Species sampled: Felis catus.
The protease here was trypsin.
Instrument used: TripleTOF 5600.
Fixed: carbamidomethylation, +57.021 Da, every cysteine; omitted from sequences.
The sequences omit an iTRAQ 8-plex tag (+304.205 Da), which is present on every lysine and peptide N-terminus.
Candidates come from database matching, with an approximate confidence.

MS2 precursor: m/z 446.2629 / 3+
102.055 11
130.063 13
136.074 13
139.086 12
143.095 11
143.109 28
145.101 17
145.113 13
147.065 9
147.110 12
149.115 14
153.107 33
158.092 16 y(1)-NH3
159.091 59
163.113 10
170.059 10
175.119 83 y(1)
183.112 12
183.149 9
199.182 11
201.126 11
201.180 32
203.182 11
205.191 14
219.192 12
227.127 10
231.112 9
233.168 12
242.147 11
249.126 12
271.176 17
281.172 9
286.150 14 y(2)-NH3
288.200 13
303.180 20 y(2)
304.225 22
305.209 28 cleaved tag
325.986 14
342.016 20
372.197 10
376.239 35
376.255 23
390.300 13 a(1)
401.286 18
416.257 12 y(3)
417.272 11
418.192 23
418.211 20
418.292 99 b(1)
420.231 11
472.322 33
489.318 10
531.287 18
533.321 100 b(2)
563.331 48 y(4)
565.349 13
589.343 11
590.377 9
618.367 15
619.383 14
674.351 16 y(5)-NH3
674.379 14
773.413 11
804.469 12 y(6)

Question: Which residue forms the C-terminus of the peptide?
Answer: That is arginine (R).

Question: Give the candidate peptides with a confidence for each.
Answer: LDLQFLQR - 99%